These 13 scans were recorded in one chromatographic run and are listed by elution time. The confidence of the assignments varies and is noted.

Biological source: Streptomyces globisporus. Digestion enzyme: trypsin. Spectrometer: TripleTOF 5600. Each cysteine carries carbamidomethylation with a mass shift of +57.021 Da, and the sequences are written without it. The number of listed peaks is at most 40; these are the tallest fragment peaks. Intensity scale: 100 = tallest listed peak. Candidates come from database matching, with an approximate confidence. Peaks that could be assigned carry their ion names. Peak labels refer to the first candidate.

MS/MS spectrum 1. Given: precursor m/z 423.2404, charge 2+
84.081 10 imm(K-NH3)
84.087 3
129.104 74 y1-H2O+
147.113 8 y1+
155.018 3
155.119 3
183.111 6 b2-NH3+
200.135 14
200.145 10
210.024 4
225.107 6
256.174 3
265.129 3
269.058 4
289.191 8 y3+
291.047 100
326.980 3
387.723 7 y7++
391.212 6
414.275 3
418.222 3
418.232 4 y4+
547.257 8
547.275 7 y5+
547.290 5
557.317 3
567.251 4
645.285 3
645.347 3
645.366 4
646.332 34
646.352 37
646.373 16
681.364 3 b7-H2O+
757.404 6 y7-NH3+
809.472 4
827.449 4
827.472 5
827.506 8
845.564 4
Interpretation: AKVEEAAK (prob. 99%)
Chemical formula: C36H64N10O13
Residues the ladder does not order: K2-V3

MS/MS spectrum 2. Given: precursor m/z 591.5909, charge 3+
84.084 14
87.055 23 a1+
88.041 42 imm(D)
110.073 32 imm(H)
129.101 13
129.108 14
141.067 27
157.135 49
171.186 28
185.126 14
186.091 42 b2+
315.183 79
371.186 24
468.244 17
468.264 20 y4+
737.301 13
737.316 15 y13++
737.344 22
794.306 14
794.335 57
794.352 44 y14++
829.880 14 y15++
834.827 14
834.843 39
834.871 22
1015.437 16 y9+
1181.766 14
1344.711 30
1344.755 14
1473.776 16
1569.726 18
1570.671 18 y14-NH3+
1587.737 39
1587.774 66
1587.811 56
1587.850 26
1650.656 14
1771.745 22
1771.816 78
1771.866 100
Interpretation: NANSAYHDDVSMPHSK (prob. 90%)
Chemical formula: C73H109N23O27S
Residues the ladder does not order: S4-H7, D8-M12, P13-K16

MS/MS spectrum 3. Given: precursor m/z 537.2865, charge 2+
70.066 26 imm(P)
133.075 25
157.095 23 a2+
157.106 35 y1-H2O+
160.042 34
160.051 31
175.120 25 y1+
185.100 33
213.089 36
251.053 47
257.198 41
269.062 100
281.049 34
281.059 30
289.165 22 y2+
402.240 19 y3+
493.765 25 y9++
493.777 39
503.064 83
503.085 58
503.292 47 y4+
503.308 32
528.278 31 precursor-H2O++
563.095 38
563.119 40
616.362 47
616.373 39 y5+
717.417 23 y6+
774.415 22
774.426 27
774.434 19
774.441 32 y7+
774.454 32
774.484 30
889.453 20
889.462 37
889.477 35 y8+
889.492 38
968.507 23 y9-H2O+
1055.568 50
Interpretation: SPDGTITLNR (prob. 90%)
Chemical formula: C44H76N14O17
Residues the ladder does not order: none

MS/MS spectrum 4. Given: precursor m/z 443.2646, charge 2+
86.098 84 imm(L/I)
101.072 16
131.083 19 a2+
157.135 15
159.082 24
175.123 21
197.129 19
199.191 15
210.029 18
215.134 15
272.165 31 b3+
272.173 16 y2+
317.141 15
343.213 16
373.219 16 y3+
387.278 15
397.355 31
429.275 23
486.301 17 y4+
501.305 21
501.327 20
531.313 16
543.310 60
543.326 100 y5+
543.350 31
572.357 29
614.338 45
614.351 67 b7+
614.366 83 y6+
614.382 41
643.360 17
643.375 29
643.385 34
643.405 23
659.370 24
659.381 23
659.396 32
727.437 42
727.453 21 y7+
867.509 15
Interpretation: SALAGITPR (prob. 90%)
Chemical formula: C38H68N12O12
Residues the ladder does not order: S1-A2, P8-R9

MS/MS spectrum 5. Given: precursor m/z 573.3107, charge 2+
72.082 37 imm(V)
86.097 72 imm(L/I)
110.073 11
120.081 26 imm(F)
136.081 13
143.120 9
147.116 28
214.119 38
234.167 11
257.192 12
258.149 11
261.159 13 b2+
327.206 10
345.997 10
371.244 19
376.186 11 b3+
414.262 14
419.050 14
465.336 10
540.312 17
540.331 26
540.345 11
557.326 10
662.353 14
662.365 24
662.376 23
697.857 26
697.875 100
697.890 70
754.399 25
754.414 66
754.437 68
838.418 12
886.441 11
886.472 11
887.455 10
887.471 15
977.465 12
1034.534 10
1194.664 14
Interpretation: IFDLQDPAVK (prob. 60%) / other (prob. 40%)

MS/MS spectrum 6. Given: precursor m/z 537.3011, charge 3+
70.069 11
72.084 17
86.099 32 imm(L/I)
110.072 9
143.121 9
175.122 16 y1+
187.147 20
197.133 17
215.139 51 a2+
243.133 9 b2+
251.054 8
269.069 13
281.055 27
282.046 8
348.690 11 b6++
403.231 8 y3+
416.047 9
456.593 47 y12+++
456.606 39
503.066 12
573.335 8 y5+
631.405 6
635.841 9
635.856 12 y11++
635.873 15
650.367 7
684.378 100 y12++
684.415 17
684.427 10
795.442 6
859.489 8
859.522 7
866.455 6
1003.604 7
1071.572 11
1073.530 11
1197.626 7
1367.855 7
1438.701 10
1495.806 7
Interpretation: EIPAERLEVAVLDR (prob. 90%)
Chemical formula: C70H120N20O23
Residues the ladder does not order: E1-I2, A4-R6, L7-V9, A10-V11, L12-D13

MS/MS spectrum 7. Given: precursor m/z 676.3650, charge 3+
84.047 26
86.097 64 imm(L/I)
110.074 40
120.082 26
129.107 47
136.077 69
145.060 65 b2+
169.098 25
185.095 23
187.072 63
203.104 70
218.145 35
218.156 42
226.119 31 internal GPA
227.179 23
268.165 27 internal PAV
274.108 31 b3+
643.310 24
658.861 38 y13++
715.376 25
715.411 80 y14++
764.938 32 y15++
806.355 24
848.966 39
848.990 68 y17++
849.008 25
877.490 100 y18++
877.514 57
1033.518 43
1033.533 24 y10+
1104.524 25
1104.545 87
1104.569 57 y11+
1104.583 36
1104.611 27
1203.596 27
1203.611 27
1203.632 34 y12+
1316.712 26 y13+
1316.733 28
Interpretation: SGEGPAVILVASALADRSDAK (prob. 90%)
Chemical formula: C86H147N25O31
Residues the ladder does not order: S1-G2, P5-A6, S12-K21

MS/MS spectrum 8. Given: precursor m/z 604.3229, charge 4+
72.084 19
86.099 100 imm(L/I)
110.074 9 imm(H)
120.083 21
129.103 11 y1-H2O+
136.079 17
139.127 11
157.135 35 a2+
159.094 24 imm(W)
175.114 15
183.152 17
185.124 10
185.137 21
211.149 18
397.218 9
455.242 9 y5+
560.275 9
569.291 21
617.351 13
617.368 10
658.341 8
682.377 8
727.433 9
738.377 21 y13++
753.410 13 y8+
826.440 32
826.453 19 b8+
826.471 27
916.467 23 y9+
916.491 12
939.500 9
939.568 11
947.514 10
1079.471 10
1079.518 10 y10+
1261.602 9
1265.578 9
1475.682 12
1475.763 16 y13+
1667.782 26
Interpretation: ALVDKMPAIPLWYYAINGGHGK (prob. 90%)
Chemical formula: C114H172N28O28S
Residues the ladder does not order: A1-A8, P10-W12, A15-N17, G18-K22

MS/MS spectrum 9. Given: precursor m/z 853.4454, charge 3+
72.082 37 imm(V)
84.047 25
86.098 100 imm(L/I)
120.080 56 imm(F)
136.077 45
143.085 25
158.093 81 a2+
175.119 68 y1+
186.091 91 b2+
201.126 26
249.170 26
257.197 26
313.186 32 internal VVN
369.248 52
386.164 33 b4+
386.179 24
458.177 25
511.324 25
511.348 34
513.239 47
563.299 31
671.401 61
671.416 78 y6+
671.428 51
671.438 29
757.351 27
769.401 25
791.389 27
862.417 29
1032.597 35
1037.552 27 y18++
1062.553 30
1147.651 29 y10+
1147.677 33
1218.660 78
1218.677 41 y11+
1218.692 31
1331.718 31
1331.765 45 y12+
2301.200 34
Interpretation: NAAEVVNDEVWLADTFIPTVAKR (prob. 90%)
Chemical formula: C115H180N30O36
Residues the ladder does not order: N1-A2, A3-E4, V6-W11, D14-I17, P18-K22

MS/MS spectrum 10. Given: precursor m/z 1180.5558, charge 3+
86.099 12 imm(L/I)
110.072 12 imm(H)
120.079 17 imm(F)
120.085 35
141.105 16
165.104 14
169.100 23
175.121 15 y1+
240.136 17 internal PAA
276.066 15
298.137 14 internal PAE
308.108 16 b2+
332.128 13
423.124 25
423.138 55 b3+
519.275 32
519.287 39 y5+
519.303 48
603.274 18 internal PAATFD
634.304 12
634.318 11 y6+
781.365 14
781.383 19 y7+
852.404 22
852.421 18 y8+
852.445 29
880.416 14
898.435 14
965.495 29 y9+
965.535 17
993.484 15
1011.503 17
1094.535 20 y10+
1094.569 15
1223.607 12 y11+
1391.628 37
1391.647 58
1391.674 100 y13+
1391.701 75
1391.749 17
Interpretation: FCDLPGVMQHFTIPAATFDPAEELAFDGSSIR (prob. 90%)
Chemical formula: C159H235N39O49S2
Residues the ladder does not order: F1-C2, L4-D19, P20-A21, G28-I31

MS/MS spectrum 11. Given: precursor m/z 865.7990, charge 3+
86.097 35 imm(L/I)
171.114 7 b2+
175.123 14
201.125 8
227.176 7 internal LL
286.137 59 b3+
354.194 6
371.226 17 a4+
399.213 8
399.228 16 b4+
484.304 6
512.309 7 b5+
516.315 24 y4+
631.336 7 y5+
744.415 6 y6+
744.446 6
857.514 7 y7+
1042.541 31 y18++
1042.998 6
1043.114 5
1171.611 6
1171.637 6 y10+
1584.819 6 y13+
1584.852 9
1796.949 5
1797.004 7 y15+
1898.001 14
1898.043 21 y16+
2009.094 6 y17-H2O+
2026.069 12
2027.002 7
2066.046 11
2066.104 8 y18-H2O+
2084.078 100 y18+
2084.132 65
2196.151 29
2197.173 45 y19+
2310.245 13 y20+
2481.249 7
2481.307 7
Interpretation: LGDLLGETLVRQEGQELLDLVER (prob. 99%)
Chemical formula: C112H191N31O39
Residues the ladder does not order: L1-G2, G6-E7, L9-V10, R11-E13, G14-E16, L20-R23

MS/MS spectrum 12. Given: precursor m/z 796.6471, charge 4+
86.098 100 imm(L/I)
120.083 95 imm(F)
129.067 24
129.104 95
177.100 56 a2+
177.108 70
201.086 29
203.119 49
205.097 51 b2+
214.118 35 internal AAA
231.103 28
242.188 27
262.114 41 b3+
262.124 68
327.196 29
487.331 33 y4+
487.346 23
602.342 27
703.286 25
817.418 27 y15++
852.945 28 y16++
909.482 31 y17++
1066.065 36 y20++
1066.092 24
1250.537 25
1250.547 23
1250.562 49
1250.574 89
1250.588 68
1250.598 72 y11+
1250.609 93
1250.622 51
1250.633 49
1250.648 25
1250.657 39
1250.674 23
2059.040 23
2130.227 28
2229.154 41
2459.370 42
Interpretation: GFGAEDFTEVAEIIAAALKPSYDADDLKAR (prob. 90%)
Chemical formula: C142H219N35O48
Residues the ladder does not order: G1-F2, A4-V10, A11-I13, A16-K19, P20-D26, L27-R30

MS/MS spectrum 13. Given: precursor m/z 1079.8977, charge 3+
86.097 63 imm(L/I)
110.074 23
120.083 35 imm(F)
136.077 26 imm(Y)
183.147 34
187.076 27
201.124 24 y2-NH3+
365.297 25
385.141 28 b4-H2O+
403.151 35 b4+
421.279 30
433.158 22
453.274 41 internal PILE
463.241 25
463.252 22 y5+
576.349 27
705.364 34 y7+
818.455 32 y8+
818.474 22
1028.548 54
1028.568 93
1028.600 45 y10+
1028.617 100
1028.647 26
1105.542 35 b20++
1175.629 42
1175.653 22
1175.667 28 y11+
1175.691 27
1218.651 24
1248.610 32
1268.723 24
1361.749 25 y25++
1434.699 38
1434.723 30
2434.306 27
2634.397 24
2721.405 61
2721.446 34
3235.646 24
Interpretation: GEDTISVTGNVLRDYLTDLFPILELGTSAK (prob. 60%) / other (prob. 40%)